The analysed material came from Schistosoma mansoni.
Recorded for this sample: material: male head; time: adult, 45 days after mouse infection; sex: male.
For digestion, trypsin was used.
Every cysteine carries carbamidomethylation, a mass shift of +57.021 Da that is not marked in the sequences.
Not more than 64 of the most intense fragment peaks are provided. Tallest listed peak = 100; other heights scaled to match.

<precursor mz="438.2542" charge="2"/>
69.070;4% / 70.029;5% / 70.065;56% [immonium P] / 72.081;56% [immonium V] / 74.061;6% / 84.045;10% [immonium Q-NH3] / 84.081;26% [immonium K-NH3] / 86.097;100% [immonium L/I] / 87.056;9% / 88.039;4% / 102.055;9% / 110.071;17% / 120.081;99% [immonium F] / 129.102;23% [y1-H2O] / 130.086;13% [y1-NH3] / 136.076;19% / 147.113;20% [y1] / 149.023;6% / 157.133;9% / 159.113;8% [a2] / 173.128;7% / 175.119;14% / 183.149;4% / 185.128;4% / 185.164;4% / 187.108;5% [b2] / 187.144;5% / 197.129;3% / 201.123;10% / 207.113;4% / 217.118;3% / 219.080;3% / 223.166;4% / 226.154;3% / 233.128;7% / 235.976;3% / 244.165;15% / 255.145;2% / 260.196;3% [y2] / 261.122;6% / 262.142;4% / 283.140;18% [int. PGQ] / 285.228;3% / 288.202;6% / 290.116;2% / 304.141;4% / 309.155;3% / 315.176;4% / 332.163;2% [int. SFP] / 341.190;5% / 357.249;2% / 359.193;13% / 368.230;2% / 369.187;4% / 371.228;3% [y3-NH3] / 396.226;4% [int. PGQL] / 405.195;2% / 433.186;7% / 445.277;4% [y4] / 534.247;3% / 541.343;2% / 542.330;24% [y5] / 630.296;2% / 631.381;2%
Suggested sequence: VSFPGQLK, very high, 99%
Modifications: none; Calculated mass: 874.4913 Da; Backbone bonds with an ion: 5 of 7; From protein: Protein phosphatase methylesterase 1 (A0A3Q0KVG9); Taxon: Schistosoma mansoni